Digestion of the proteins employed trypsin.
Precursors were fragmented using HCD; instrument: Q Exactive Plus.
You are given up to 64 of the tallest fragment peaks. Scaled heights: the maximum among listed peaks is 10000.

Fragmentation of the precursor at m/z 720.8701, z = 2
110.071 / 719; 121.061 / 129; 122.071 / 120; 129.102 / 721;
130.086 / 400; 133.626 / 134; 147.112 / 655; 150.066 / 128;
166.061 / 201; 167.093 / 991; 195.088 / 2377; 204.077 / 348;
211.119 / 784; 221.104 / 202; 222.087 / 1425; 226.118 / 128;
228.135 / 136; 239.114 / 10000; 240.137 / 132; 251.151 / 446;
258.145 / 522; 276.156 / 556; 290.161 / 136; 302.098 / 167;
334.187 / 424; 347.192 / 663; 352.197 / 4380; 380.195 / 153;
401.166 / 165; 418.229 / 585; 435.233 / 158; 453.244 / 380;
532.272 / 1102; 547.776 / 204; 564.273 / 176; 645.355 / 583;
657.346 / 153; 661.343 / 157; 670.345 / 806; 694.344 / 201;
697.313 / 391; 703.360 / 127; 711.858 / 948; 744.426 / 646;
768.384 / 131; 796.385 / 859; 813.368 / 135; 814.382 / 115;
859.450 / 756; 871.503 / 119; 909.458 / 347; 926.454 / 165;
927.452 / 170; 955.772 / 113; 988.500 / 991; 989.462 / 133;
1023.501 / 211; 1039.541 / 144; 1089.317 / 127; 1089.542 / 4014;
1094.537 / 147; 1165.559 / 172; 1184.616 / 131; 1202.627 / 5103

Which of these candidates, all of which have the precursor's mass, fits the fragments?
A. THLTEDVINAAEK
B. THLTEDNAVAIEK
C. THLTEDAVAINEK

Answer: A
b and y ion matches: 21 for A, 12 for B and 12 for C.

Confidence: 99%
Peaks accounted for: y1 (147.112), y2 (276.156), y3 (347.192), y4 (418.229), y5 (532.272), y6 (645.355), y7 (744.426), y8 (859.450), y9 (988.500), y10 (1089.542), y11 (1202.627), y12^2+ (670.345), b2 (239.114), b3 (352.197), b4 (453.244), b6 (697.313), b7 (796.385), b8 (909.458), b9 (1023.501), b10 (1094.537), b10^2+ (547.776), y1-H2O (129.102), y1-NH3 (130.086), y2-H2O (258.145), y11-H2O (1184.616), y12-H2O^2+ (661.343), b2-H2O (221.104), b3-H2O (334.187), b4-H2O (435.233), b5-H2O (564.273), a2 (211.119), a7 (768.384), precursor-H2O^2+ (711.858), int IN (228.135), int HL (251.151), immonium H (110.071)